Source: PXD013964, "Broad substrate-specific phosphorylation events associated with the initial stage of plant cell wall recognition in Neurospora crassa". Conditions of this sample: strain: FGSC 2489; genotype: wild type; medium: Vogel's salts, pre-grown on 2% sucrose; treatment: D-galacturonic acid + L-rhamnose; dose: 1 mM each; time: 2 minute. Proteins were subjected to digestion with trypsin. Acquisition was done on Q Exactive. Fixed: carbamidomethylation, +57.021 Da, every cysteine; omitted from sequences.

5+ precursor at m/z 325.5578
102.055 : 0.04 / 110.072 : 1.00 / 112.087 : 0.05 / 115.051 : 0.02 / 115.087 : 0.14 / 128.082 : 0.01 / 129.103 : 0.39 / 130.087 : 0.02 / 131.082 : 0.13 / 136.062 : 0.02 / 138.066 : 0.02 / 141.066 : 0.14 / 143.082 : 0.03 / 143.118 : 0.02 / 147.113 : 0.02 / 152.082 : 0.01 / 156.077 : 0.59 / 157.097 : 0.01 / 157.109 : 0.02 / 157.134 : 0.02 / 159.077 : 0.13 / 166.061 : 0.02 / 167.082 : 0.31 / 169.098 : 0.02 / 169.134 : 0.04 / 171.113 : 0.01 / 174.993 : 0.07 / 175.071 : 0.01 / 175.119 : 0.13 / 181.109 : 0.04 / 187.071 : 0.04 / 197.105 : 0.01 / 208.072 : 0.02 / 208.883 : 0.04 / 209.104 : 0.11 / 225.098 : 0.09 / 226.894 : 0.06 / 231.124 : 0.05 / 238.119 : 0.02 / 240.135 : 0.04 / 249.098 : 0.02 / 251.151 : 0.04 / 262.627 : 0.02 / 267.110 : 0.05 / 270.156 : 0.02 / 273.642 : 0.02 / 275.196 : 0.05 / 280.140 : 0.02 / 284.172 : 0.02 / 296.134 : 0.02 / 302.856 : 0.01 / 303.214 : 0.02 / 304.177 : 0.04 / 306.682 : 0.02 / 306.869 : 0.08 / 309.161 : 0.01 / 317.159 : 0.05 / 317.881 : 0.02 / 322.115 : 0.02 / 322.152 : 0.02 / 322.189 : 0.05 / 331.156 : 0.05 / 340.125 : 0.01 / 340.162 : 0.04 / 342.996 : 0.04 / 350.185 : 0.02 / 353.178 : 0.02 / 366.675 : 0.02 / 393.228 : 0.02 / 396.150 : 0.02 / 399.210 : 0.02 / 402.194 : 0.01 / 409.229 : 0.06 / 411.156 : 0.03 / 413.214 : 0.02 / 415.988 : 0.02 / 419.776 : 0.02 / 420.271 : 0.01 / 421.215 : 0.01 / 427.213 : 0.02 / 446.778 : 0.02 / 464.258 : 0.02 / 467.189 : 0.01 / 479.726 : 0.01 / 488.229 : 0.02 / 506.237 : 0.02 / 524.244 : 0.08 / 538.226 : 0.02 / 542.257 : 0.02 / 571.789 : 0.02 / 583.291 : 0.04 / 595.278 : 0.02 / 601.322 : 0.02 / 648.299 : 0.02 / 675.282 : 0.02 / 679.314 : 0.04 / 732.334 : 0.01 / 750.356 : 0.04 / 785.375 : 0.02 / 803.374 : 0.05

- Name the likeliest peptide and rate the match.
  AADSHALHAAHEEKH, 0.99

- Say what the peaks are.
  156.077,y1
284.172,y2
413.214,y3
542.257,y4
679.314,y5
340.162,y5^2
750.356,y6
479.726,y8^2
571.789,y10^2
427.213,y11^3
143.082,b2
803.374,b8
402.194,b8^2
138.066,y1-18
524.244,y4-18
262.627,y4-18^2
331.156,y5-18^2
366.675,y6-18^2
785.375,b8-18
115.087,a2
322.152,p-17^5
159.077,int. AD-28
181.109,int. HA-28
187.071,int. AD
197.105,int. SH-28
209.104,int. HA
225.098,int. SH
249.098,int. HE-18
251.151,int. LH
267.110,int. HE
280.140,int. HAA
296.134,int. SHA
322.115,int. DSH-18
322.189,int. HAL
340.125,int. DSH
393.228,int. ALHA
396.150,int. HEE
467.189,int. AHEE
102.055,immonium E
110.072,immonium H

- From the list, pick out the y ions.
  y1, y2, y3, y4, y5, y6, y8, y10 and y11.